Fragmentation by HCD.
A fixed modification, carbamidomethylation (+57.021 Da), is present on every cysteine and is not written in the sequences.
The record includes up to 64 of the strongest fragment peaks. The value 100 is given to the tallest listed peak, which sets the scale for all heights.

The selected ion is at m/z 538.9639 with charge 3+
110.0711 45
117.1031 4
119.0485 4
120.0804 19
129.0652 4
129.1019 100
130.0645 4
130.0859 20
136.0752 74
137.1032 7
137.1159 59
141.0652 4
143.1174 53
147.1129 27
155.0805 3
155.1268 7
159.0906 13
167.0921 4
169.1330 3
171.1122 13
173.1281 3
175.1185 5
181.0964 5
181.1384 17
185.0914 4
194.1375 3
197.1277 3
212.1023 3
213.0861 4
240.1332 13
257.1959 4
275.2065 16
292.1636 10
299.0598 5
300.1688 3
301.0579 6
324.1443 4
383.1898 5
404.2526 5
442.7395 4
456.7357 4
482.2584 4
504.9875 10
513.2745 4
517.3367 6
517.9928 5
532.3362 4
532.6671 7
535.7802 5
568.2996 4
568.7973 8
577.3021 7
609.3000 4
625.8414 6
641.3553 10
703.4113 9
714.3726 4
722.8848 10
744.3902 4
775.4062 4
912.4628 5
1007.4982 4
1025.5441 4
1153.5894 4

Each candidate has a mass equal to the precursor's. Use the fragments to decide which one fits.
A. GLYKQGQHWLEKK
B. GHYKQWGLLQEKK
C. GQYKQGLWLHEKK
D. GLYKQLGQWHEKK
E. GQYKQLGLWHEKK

The answer is A.

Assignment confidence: 0.99
Matched peaks: y1 = 147.1129, y2 = 275.2065, y3 = 404.2526, y4 = 517.3367, y5 = 703.4113, y8 = 1025.5441, y8++ = 513.2745, y9 = 1153.5894, y9++ = 577.3021, y10++ = 641.3553, y11++ = 722.8848, y11+++ = 482.2584, b2 = 171.1122, b7 = 775.4062, b8 = 912.4628, b8++ = 456.7357, y1-H2O = 129.1019, y1-NH3 = 130.0859, y2-H2O = 257.1959, y9-H2O++ = 568.2996, y9-NH3++ = 568.7973, y11-NH3++ = 714.3726, a2 = 143.1174, int(YK) = 292.1636, int(WL) = 300.1688, int(HW) = 324.1443, imm H = 110.0711, imm Y = 136.0752, imm W = 159.0906